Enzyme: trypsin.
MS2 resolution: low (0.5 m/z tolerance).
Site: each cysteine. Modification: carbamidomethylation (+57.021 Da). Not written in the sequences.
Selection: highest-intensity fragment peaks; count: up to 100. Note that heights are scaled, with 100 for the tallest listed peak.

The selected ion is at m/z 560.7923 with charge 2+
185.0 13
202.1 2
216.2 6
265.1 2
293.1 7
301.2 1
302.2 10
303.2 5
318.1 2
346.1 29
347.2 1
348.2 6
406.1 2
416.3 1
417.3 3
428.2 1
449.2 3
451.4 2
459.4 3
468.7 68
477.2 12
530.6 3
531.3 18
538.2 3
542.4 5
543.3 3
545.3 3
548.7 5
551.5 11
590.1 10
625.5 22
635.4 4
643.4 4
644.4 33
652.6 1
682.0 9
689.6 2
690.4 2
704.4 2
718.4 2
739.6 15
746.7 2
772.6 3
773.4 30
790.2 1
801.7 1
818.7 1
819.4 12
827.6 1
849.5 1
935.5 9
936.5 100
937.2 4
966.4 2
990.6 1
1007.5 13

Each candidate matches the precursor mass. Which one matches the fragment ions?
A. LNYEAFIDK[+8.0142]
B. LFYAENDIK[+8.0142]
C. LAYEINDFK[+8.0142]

The answer is C, LAYEINDFK[+8.0142].

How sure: 0.99
Peaks accounted for: 302.2 [y2 +FK[+8.0142]], 417.3 [y3 +D], 531.3 [y4 +N], 644.4 [y5 +I], 773.4 [y6 +E], 936.5 [y7 +Y], 468.7 [y7++], 1007.5 [y8 +A], 185.0 [b2 +LA], 348.2 [b3 +Y], 477.2 [b4 +E], 704.4 [b6 +IN], 819.4 [b7 +D]